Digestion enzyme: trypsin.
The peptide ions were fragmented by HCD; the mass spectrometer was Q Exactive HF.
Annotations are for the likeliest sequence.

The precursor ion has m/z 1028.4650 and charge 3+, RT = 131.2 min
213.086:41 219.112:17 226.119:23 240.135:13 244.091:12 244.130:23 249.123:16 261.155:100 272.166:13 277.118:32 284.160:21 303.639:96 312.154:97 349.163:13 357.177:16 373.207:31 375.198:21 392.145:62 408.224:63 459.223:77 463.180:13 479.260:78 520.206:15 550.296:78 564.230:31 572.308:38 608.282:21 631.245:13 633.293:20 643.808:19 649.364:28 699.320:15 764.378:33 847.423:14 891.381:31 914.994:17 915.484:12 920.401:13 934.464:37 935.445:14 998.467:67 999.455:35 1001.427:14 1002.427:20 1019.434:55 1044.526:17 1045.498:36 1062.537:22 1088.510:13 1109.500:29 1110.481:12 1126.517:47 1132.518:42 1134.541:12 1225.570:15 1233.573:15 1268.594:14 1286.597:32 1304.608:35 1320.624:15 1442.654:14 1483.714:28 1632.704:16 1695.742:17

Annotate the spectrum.
m/z 261.155: y2 +NK
m/z 408.224: y3 +F
m/z 479.260: y4 +A
m/z 240.135: y4²⁺
m/z 550.296: y5 +A
m/z 649.364: y6 +V
m/z 998.467: y9 +SM(ox)D
m/z 1126.517: y10 +Q
m/z 1225.570: y11 +V
m/z 1632.704: y14 +EDY
m/z 520.206: b5
m/z 633.293: b6 +L
m/z 891.381: b8 +EE
m/z 1019.434: b9 +Q
m/z 1132.518: b10 +I
m/z 1233.573: b11 +T
m/z 1304.608: b12 +A
m/z 1695.742: b15 +FED
m/z 244.130: y2-NH3
m/z 934.464: y9-CH4SO
m/z 1109.500: y10-NH3
m/z 1088.510: y19-NH3²⁺
m/z 1001.427: b9-H2O
m/z 1286.597: b12-H2O
m/z 219.112: int(AF)
m/z 249.123: int(FE-CO)
m/z 277.118: int(FE)
m/z 357.177: int(DVAA)
m/z 392.145: int(FED)
m/z 463.180: int(AFED)

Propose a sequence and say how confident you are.
VGTDM(ox)LEEQITAFEDYVQSM(ox)DVAAFNK, 0.99

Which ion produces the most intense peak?
m/z 261.155, ion y2, the last 2 residues (NK), charge 1+.

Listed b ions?
b5, b6, b8, b9, b10, b11, b12 and b15.

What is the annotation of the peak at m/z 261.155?
For m/z 261.155, the assignment is y2: the last 2 residues (NK), charge 1+.